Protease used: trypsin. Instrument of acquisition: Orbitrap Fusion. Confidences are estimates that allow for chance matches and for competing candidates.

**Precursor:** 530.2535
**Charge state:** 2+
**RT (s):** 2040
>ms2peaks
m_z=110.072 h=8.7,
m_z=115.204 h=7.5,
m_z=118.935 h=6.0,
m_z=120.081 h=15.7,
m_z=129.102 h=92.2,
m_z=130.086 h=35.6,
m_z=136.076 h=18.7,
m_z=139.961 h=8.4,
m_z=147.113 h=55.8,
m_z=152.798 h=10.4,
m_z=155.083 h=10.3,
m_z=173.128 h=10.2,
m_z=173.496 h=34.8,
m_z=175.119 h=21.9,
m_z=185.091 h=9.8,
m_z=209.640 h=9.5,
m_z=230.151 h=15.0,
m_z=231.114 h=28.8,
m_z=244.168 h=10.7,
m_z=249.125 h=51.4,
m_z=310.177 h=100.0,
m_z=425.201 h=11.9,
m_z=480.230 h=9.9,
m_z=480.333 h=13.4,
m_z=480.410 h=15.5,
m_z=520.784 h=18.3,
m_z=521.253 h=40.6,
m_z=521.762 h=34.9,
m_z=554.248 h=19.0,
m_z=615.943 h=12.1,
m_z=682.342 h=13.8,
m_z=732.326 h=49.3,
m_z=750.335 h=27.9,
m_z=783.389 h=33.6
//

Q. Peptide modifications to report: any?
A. No reportable modification.

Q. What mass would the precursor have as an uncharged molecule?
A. With 1.00728 as the proton mass, (m/z − 1.00728) × 2 = 1058.492 Da.

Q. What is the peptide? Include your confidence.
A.
1. EFTKEDYK: 99%

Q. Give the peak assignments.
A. 310.18: y2, 129.10: y1-H2O, 147.11: y1, 249.13: a2, 732.33: b6-H2O, 521.25: precursor-H2O 2+, 130.09: y1-NH3, 783.39: y6, 750.34: b6, 554.25: y4, 136.08: imm(Y), 120.08: imm(F), 230.15: internal TK, 682.34: y5, 425.20: y3

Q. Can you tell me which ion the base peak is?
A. That peak, m/z 310.177, is y2: the last 2 residues (YK), charge 1+.

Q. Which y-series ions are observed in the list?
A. y1, y2, y3, y4, y5 and y6.

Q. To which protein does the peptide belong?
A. UBX domain-containing protein 4 (UBXN4, Q92575), residues 370 to 377.

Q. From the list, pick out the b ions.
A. b6.